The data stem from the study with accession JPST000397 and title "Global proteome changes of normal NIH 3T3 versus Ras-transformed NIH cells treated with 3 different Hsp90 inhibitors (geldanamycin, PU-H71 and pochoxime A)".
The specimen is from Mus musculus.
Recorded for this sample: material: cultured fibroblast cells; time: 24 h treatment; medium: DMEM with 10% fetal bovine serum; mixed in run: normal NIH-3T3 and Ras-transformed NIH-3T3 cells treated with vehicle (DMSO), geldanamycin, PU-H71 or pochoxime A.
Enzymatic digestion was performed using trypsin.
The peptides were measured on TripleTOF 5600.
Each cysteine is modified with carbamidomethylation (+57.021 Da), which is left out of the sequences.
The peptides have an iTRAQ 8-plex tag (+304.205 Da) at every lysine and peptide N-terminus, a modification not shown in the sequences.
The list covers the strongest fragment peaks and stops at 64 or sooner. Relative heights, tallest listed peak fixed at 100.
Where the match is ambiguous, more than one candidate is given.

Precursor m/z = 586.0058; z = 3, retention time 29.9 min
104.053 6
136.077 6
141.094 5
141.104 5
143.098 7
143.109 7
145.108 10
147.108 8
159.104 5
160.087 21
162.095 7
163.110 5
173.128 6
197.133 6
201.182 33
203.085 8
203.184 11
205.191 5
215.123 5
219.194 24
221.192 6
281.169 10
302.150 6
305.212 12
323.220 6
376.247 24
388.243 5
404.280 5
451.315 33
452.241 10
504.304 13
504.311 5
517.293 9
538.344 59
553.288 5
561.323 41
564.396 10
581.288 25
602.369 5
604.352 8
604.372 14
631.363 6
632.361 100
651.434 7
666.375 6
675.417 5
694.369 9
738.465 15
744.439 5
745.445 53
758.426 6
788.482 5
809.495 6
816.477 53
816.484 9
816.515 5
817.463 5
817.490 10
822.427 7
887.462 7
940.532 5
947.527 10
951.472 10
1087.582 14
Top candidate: AQGAIAMASISK - 0.99
Modifications: only the fixed ones; Mass error: -12.4 ppm; Backbone bonds with an ion: 11 of 11; Taxon: Mus musculus; Measured neutral mass: 1754.996 Da
Assigned peaks: 451.315 is y1 | 538.344 is y2 | 651.434 is y3 | 738.465 is y4 | 809.495 is y5 | 940.532 is y6 | 376.247 is b1 | 504.311 is b2 | 561.323 is b3 | 632.361 is b4 | 745.445 is b5 | 816.484 is b6 | 947.527 is b7 | 1087.582 is b9-H2O | 604.372 is a4 | 788.482 is a6 | 203.085 is int AM | 104.053 is Imm-M | 305.212 is whole tag